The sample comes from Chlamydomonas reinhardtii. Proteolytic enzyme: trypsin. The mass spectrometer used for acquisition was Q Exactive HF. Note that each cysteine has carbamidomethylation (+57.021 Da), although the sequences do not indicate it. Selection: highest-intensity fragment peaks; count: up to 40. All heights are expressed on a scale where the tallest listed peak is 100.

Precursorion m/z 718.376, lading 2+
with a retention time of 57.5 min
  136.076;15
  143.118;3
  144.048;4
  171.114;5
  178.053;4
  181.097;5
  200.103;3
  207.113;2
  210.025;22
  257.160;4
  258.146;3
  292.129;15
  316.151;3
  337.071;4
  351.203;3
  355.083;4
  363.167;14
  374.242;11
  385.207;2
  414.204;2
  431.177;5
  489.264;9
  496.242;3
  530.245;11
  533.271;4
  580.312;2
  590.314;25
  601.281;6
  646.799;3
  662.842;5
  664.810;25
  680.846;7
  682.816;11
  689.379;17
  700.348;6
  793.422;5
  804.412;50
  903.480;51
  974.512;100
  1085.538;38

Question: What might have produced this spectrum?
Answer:
* VAYQAVDVTDVQK (confidence 99%)

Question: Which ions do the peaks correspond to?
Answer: 136.076 [imm Y]; 143.118 [a2]; 171.114 [b2]; 200.103 [internal-QA]; 257.160 [y2-H2O]; 258.146 [y2-NH3]; 292.129 [internal-YQ]; 316.151 [internal-DVT]; 363.167 [internal-AYQ]; 374.242 [y3]; 385.207 [internal-AVDV]; 431.177 [internal-DVTD]; 489.264 [y4]; 533.271 [b5]; 590.314 [y5]; 689.379 [y6]; 804.412 [y7]; 903.480 [y8]; 974.512 [y9]; 1085.538 [y10-NH3]

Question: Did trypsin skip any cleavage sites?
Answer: Zero missed sites.

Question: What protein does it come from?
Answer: 3-dehydrosphinganine reductase (CHLRE_17g702750v5, A0A2K3CP34), residues 67 to 79.